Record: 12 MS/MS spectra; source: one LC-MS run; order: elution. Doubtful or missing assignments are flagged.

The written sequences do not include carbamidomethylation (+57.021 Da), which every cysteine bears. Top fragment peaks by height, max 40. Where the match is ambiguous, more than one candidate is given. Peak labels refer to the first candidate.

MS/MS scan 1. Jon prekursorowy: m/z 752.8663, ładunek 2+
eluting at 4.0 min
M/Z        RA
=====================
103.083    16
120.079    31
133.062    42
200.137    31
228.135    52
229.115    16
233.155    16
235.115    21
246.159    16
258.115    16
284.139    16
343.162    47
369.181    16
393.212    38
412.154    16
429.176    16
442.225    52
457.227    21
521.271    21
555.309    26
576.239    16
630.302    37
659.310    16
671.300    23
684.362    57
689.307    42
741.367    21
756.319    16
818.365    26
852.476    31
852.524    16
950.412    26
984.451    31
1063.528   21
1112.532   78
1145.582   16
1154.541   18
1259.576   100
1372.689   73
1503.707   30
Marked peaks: nothing assigned
Ranked matches: no confident match
Measured neutral mass: 1503.718 Da

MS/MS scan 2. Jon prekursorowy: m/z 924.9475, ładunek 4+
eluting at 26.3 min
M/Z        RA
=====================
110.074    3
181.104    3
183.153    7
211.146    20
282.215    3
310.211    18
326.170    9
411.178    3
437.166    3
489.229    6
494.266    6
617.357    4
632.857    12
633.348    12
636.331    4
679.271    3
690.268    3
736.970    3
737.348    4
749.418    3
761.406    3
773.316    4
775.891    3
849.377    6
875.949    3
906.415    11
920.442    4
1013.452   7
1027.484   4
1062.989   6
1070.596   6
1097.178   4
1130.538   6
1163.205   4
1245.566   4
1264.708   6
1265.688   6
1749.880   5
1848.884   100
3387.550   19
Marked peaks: 494.266 y4; 636.331 y6; 749.418 y7; 1070.596 y10; 1264.708 y12; 632.857 y12^2+; 3387.550 y32; 211.146 b2; 310.211 b3; 617.357 b6-H2O; 183.153 a2; 282.215 a3; 920.442 precursor-H2O^4+; 1848.884 precursor^2+; 326.170 int. PID; 110.074 immonium H
Ranked matches:
- PLVPIDYSTEEQEAVAHGGSGNT[+79.9663]PPHLALAAEFAK | very low
- PLVPIDYS[+79.9663]TEEQEAVAHGGSGNTPPHLALAAEFAK | very low
- PLVPIDY[+79.9663]STEEQEAVAHGGSGNTPPHLALAAEFAK | very low
- PLVPIDYSTEEQEAVAHGGS[+79.9663]GNTPPHLALAAEFAK | very low
Measured neutral mass: 3695.761 Da

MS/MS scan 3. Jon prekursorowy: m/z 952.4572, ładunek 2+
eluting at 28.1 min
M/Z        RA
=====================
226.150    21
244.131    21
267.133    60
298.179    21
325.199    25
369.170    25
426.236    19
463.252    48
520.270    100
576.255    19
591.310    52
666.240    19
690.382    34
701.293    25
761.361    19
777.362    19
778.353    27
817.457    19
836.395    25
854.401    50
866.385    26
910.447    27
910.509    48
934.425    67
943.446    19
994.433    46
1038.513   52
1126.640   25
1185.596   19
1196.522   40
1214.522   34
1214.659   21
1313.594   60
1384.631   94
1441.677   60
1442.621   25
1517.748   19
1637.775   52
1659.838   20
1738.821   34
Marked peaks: 267.133 y2; 463.252 y4; 520.270 y5; 591.310 y6; 690.382 y7; 1038.513 y11; 1185.596 y12; 1517.748 y16; 866.385 b9; 994.433 b11; 1214.522 b13; 1313.594 b14; 1384.631 b15; 1441.677 b16; 1637.775 b18; 1738.821 b19; 369.170 b4-H2O; 1196.522 b13-H2O; 943.446 precursor-H2O^2+
Ranked matches:
- AVSEASSSFGAGYVAGPVTF | very high
Mods: none
Cleavages seen: 10 of 19
Measured neutral mass: 1902.900 Da
Peptide ends: one end was not made by the enzyme
Order not shown by the fragments: A1-E4, A5-S8, G10-A11, G12-Y13, P17-V18

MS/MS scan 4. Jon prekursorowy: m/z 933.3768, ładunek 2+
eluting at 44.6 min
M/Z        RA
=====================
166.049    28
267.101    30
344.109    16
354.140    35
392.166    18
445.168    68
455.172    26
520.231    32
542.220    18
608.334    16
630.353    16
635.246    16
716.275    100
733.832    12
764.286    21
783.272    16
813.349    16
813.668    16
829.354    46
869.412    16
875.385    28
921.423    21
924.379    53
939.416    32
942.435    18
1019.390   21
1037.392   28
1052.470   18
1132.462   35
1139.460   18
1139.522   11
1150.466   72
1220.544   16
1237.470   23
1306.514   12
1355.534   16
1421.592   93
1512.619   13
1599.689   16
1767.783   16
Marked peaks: 267.101 y2; 354.140 y3; 455.172 y4; 716.275 y7; 829.354 y8; 942.435 y9; 1421.592 y13; 445.168 b4; 542.220 b5; 1037.392 b9; 1150.466 b10; 1512.619 b14; 939.416 b9-H3PO4; 1019.390 b9-H2O; 1132.462 b10-H2O; 1139.522 b11-H3PO4; 1306.514 b12-H2O; 924.379 precursor-H2O^2+
Ranked matches:
- DNNTPS[+79.9663]QSIISSSTSTM[+15.9949] | high
- DNNTPSQS[+79.9663]IISSSTSTM[+15.9949] | very low
Mods: phosphorylation on S6 and oxidation on M17
Cleavages seen: 8 of 16
Measured neutral mass: 1864.739 Da
Peptide ends: one end was not made by the enzyme
Order not shown by the fragments: D1-T4, S6-S8, T16-M17

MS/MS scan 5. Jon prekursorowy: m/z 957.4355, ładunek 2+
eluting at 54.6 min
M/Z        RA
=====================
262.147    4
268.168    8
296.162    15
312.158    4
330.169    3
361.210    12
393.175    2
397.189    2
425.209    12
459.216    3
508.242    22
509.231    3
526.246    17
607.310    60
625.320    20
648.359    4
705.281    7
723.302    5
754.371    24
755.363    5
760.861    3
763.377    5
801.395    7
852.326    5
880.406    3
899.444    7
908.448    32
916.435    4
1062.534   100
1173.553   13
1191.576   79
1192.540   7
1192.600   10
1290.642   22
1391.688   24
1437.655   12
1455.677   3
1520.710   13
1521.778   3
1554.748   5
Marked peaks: 361.210 y3; 648.359 y6; 763.377 y7; 1062.534 y10; 1191.576 y11; 1290.642 y12; 1173.553 y11-H2O; 801.395 y15-H3PO4^2+
Ranked matches:
- AAAVET[+79.9663]VEPTTDSSIVDK at M+1 | high
Mods: phosphorylation on T6
Cleavages seen: 6 of 17
Measured neutral mass: 1912.856 Da (M+1 peak)
Order not shown by the fragments: A1-T6, P9-T11, S13-I15, V16-K18

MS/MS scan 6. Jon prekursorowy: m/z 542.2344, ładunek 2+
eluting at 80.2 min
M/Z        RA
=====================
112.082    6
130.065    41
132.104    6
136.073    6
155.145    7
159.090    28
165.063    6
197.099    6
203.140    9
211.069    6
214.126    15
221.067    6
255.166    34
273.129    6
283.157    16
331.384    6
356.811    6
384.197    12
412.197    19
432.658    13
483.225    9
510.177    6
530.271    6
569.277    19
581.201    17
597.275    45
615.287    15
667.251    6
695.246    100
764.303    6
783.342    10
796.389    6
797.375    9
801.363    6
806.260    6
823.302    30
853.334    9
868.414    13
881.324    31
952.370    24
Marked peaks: 132.104 y1; 203.140 y2; 214.126 b2; 510.177 b4; 581.201 b5; 695.246 b6; 881.324 b7; 952.370 b8; 412.197 b4-H3PO4; 483.225 b5-H3PO4; 597.275 b6-H3PO4; 783.342 b7-H3PO4; 432.658 b7-NH3^2+; 667.251 a6; 853.334 a7; 159.090 immonium W
Ranked matches:
- RGS[+79.9663]EANWAL | very high
Mods: phosphorylation on S3
Cleavages seen: 6 of 8
Measured neutral mass: 1082.454 Da
Peptide ends: one end was not made by the enzyme
Order not shown by the fragments: R1-G2, S3-E4

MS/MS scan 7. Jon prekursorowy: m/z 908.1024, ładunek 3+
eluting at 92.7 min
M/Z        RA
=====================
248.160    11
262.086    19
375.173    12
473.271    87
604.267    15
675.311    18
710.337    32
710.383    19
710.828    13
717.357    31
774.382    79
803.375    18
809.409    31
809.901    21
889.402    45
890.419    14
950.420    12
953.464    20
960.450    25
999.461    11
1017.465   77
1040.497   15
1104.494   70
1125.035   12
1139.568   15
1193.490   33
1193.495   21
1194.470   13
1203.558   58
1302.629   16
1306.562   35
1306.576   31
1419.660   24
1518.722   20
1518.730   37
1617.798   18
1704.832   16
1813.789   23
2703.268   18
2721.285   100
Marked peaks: nothing assigned
Ranked matches: none found
Measured neutral mass: 2721.285 Da

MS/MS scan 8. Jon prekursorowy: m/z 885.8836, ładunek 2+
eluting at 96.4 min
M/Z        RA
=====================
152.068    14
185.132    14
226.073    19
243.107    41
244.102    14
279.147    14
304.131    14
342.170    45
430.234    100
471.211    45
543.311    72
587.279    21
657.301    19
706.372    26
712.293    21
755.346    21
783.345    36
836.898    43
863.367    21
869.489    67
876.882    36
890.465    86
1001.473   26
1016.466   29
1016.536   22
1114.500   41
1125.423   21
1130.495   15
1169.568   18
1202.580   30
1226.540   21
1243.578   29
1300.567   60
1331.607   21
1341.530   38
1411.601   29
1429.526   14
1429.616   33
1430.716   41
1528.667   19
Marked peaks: 430.234 y4; 543.311 y5; 706.372 y6; 890.465 y8; 1114.500 y10; 1300.567 y11; 1429.616 y12; 1528.667 y13; 243.107 b2; 471.211 b4; 657.301 b5; 1341.530 b11; 1202.580 y11-H3PO4; 1331.607 y12-H3PO4; 1411.601 y12-H2O; 1430.716 y13-H3PO4; 783.345 b7-H3PO4; 1130.495 b10-H3PO4; 1243.578 b11-H3PO4; 836.898 precursor-H3PO4^2+; 876.882 precursor-H2O^2+
Ranked matches:
- NQVEWGS[+79.9663]PSYLPGEK | high
Mods: phosphorylation on S7
Cleavages seen: 8 of 14
Measured neutral mass: 1769.753 Da
Order not shown by the fragments: N1-Q2, G6-S7, P8-S9, P12-K15

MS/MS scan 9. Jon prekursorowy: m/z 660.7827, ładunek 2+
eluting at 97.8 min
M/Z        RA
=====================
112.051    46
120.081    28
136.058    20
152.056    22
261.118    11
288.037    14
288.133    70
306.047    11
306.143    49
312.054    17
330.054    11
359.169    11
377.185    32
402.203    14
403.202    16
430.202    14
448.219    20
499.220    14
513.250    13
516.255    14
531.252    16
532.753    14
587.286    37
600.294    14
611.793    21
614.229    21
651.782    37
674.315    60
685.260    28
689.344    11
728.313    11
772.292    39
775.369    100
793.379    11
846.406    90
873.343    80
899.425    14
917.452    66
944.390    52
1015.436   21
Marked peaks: 614.229 y5; 685.260 y6; 772.292 y7; 873.343 y8; 944.390 y9; 1015.436 y10; 306.143 b3; 377.185 b4; 448.219 b5; 402.203 y4-H3PO4; 516.255 y5-H3PO4; 587.286 y6-H3PO4; 674.315 y7-H3PO4; 775.369 y8-H3PO4; 846.406 y9-H3PO4; 917.452 y10-H3PO4; 532.753 y11-H3PO4^2+; 288.133 b3-H2O; 359.169 b4-H2O; 430.202 b5-H2O; 531.252 b6-H2O; 611.793 precursor-H3PO4^2+; 651.782 precursor-H2O^2+; 120.081 immonium F
Ranked matches:
- ASFAATSANSAS[+79.9663]R | moderate
- ASFAATSANS[+79.9663]ASR | very low
Measured neutral mass: 1319.551 Da

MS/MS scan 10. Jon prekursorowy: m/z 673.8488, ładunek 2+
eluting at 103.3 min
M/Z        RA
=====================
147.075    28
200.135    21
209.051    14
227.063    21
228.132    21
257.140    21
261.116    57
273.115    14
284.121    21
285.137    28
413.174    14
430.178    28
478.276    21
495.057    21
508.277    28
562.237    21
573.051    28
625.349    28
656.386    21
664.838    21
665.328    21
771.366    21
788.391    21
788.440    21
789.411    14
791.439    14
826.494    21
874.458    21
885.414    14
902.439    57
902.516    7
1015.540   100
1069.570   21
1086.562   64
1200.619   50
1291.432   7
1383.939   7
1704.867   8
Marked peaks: 147.075 y1; 261.116 y2; 228.132 b2; 478.276 b4; 625.349 b5; 788.391 b6; 902.439 b7; 1015.540 b8; 508.277 b8^2+; 1086.562 b9; 1200.619 b10; 771.366 b6-NH3; 885.414 b7-NH3; 200.135 a2; 664.838 precursor-H2O^2+; 665.328 precursor-NH3^2+; 562.237 int. HFYN
Ranked matches:
- NIIHFYNLANQ | very high
Mods: none
Cleavages seen: 8 of 10
Measured neutral mass: 1345.683 Da
Peptide ends: one end was not made by the enzyme
Order not shown by the fragments: N1-I2, I3-H4

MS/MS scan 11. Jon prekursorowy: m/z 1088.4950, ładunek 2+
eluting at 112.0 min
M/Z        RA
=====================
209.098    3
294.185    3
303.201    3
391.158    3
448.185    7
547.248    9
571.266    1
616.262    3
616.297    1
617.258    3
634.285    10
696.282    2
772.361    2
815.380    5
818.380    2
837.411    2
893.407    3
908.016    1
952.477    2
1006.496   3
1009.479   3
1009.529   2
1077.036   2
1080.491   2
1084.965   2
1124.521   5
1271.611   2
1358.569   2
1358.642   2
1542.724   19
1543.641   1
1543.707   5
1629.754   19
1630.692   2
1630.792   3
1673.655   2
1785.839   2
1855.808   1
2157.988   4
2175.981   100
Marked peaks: 303.201 y3; 952.477 y9; 1009.479 y10; 1124.521 y11; 1271.611 y12; 1358.642 y13; 1542.724 y15; 1629.754 y16; 815.380 y16^2+; 1785.839 y18; 893.407 y18^2+; 391.158 b3; 448.185 b4; 547.248 b5; 634.285 b6; 818.380 b8; 1673.655 b16; 616.262 b6-H2O; 617.258 b6-NH3; 1855.808 b18-H2O; 2175.981 precursor
Ranked matches:
- DFQGVSPSSFDGN[+0.9840]GNYSIGVK | moderate
- DFQGVSPSSFDGNGN[+0.9840]YSIGVK | very low
Organism: Arabidopsis thaliana
Measured neutral mass: 2174.975 Da

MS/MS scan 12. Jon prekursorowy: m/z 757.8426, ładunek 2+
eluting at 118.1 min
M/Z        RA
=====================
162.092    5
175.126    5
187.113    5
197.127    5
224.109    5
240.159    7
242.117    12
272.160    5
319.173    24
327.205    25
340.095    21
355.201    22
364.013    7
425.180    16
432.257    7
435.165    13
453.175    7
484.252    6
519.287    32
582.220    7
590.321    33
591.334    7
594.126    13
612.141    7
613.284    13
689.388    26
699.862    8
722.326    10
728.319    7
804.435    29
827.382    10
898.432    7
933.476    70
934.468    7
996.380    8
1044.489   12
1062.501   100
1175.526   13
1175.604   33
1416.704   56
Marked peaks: 319.173 y3; 432.257 y4; 519.287 y5; 590.321 y6; 689.388 y7; 804.435 y8; 933.476 y9; 1062.501 y10; 1175.604 y11; 340.095 b3; 453.175 b4; 582.220 b5; 996.380 b9; 1044.489 y10-H2O; 242.117 b3-H3PO4; 355.201 b4-H3PO4; 435.165 b4-H2O; 613.284 b6-H3PO4; 728.319 b7-H3PO4; 827.382 b8-H3PO4; 898.432 b9-H3PO4; 425.180 a4; 272.160 int. ASI
Ranked matches:
- S[+79.9663]ATIEEDVASISGR | high
- SAT[+79.9663]IEEDVASISGR | very low
Mods: phosphorylation on S1
Cleavages seen: 9 of 13
Measured neutral mass: 1513.671 Da
Order not shown by the fragments: S1-T3, S12-R14

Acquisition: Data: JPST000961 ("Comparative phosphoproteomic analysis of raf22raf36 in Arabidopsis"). Species sampled: Arabidopsis thaliana. Digestion enzyme: trypsin. These spectra were measured on TripleTOF 5600.